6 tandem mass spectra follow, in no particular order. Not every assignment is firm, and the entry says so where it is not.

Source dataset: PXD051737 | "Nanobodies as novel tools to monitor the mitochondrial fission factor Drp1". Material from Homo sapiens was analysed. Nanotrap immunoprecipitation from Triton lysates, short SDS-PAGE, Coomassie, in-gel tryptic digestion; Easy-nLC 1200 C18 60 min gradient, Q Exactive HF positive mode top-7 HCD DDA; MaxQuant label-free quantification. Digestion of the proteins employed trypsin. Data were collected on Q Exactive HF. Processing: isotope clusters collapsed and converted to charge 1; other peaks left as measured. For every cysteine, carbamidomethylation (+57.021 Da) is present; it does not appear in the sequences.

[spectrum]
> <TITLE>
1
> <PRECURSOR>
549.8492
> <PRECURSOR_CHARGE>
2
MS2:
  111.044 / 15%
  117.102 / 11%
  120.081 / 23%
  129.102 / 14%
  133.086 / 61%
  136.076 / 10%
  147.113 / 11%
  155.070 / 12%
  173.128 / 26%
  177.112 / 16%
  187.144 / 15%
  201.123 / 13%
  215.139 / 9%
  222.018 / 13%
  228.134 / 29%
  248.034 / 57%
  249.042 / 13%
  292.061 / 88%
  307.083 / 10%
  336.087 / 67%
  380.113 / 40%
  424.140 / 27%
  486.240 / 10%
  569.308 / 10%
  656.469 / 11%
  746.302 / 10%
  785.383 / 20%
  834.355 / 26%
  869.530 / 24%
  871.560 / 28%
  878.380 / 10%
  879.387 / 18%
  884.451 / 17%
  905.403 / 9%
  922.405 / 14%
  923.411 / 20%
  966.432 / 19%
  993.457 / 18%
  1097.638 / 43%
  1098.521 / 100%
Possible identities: no reliable match

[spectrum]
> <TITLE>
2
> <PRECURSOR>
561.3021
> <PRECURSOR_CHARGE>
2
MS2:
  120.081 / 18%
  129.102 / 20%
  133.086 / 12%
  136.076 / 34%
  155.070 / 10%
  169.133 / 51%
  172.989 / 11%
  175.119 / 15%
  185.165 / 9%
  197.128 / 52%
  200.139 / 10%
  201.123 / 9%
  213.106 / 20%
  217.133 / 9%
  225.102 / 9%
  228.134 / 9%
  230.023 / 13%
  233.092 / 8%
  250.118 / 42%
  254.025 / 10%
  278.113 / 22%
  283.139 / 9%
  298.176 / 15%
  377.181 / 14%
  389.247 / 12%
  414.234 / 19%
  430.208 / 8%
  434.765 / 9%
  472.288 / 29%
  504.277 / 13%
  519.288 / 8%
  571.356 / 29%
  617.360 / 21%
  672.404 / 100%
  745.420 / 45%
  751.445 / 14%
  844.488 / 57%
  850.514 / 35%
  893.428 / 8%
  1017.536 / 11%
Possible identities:
1. NYVQIDITR - 99%
Theoretical neutral mass: 1120.5877 Da | Cleavages seen: 6 of 8 | Species: Homo sapiens
Peaks accounted for: 136.076 = imm Y | 175.119 = y1 | 250.118 = a2 | 278.113 = b2 | 377.181 = b3 | 389.247 = y3 | 414.234 = y7-NH3^2 | 504.277 = y4 | 617.360 = y5 | 745.420 = y6 | 844.488 = y7

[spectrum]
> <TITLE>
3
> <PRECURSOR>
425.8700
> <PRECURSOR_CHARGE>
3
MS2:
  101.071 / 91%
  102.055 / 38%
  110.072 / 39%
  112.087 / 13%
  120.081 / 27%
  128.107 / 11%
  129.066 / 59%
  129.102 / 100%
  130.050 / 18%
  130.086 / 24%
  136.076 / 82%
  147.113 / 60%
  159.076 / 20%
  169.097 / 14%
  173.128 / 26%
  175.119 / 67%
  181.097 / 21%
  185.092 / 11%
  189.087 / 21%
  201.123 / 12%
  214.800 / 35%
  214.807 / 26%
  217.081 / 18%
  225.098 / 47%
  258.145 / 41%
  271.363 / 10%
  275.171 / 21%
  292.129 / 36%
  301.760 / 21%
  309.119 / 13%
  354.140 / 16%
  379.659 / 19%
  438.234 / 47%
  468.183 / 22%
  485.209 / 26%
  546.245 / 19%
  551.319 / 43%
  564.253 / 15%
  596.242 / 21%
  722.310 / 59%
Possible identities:
1. SHENQEIYQK - 99%
Theoretical neutral mass: 1274.5891 Da | Cleavages seen: 8 of 9
Peaks accounted for: 101.071 = imm Q | 102.055 = imm E | 110.072 = imm H | 129.102 = y1-H2O | 130.086 = y1-NH3 | 136.076 = imm Y | 147.113 = y1 | 225.098 = b2 | 258.145 = y2-NH3 | 275.171 = y2 | 354.140 = b3 | 438.234 = y3 | 468.183 = b4 | 551.319 = y4 | 596.242 = b5

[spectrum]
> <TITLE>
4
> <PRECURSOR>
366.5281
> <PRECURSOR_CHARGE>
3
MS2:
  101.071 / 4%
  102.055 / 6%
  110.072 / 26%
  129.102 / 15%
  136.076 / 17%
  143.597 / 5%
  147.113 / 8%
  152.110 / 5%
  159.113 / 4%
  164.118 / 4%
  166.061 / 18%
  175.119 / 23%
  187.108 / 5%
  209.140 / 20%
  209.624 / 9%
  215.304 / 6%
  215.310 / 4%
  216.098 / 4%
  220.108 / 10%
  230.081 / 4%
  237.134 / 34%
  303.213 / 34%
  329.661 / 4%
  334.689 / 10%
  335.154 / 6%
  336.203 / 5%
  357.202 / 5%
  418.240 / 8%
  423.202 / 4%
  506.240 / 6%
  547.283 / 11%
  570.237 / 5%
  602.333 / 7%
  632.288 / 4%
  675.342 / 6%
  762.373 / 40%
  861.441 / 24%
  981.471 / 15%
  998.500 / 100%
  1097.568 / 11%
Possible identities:
1. VHVSQEDKR - 99%
Theoretical neutral mass: 1096.5625 Da | Cleavages seen: 8 of 8 | Species: Homo sapiens
Peaks accounted for: 101.071 = imm Q | 102.055 = imm E | 110.072 = imm H | 143.597 = y2-NH3^2 | 152.110 = y2^2 | 159.113 = int VS-CO | 175.119 = y1 | 187.108 = int VS | 209.140 = a2 | 209.624 = y3^2 | 216.098 = int SQ | 237.134 = b2 | 303.213 = y2 | 329.661 = y5-NH3^2 | 336.203 = b3 | 418.240 = y3 | 547.283 = y4 | 675.342 = y5 | 762.373 = y6 | 861.441 = y7 | 981.471 = y8-NH3 | 998.500 = y8 | 1097.568 = precursor

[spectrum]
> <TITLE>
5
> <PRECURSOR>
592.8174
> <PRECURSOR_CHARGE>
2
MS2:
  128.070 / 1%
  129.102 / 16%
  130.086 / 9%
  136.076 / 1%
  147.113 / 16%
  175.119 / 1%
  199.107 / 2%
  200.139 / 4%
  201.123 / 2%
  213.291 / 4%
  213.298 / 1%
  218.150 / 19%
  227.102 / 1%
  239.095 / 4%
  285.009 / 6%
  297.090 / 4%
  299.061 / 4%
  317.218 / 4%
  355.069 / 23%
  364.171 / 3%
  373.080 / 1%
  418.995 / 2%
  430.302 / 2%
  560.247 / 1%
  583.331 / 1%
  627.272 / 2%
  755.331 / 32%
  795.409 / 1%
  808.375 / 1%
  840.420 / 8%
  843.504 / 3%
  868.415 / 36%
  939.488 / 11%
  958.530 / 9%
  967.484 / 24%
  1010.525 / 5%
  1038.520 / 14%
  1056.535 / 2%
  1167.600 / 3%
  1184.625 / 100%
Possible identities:
1. (+26.02)-AEDREQLVAK - 85%
Theoretical neutral mass: 1183.6197 Da | Cleavages seen: 7 of 9 | Species: Homo sapiens
Peaks accounted for: 129.102 = y1-H2O | 130.086 = y1-NH3 | 147.113 = y1 | 199.107 = a2 | 200.139 = y2-H2O | 201.123 = y2-NH3 | 218.150 = y2 | 227.102 = b2 | 317.218 = y3 | 430.302 = y4 | 627.272 = b5 | 755.331 = b6 | 840.420 = a7 | 843.504 = y7 | 868.415 = b7 | 939.488 = a8 | 958.530 = y8 | 967.484 = b8 | 1010.525 = a9 | 1038.520 = b9 | 1184.625 = precursor

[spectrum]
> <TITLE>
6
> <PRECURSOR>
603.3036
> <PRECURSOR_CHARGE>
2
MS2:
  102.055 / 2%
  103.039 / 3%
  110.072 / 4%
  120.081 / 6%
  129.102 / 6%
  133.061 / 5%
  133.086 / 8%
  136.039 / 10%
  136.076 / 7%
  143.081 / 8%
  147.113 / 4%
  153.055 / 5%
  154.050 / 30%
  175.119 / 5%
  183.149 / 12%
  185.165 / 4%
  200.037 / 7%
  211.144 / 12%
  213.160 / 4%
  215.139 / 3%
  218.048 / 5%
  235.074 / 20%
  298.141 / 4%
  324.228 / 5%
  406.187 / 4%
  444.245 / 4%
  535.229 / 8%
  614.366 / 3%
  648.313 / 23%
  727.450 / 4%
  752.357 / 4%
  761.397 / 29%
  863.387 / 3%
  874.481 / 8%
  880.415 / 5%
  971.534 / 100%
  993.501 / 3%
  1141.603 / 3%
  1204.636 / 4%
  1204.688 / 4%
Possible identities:
1. SM(+15.99)PLLLECAR - 99%
Theoretical neutral mass: 1204.5944 Da | Cleavages seen: 7 of 9 | Species: Homo sapiens
Peaks accounted for: 102.055 = imm E | 175.119 = y1 | 183.149 = int PL-CO | 211.144 = int PL | 235.074 = b2 | 324.228 = int PLL | 406.187 = y3 | 535.229 = y4 | 648.313 = y5 | 761.397 = y6 | 874.481 = y7 | 971.534 = y8